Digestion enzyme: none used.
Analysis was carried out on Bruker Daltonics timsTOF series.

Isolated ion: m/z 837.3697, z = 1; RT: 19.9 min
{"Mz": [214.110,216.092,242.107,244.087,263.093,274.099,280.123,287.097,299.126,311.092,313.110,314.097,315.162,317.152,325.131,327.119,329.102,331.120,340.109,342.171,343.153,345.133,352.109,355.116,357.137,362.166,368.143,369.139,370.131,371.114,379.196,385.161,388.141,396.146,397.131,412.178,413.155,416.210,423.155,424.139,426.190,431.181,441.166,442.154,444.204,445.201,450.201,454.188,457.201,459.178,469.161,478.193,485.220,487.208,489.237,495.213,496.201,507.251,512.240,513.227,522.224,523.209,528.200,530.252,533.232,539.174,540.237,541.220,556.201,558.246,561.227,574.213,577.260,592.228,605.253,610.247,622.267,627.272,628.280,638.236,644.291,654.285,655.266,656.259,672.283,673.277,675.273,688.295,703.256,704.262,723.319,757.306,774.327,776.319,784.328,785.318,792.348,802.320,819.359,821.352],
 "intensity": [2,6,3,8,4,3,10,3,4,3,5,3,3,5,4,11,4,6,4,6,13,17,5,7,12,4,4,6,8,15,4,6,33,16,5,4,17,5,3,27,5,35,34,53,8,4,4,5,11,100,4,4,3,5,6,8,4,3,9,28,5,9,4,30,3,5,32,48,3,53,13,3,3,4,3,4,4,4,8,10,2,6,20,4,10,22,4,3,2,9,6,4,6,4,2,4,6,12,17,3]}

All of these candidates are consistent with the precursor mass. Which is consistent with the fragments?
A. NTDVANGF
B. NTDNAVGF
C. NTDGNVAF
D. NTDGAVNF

Result: D, NTDGAVNF. The matched b and y ions number 6 for A, 6 for B, 7 for C and 11 for D.

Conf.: very strong, 99%
Marked peaks: 280.12 (y2+); 379.20 (y3+); 507.25 (y5+); 622.27 (y6+); 723.32 (y7+); 216.09 (b2+); 331.12 (b3+); 388.14 (b4+); 459.18 (b5+); 558.25 (b6+); 672.28 (b7+); 605.25 (y6-NH3+); 370.13 (b4-H2O+); 371.11 (b4-NH3+); 441.17 (b5-H2O+); 442.15 (b5-NH3+); 540.24 (b6-H2O+); 541.22 (b6-NH3+); 654.29 (b7-H2O+); 655.27 (b7-NH3+); 431.18 (a5+); 530.25 (a6+); 644.29 (a7+); 819.36 (precursor-H2O+); 244.09 (DGA internal); 274.10 (TDG internal); 342.17 (GAVN internal); 343.15 (DGAV internal); 345.13 (TDGA internal); 656.26 (b7-NH3+ iso1)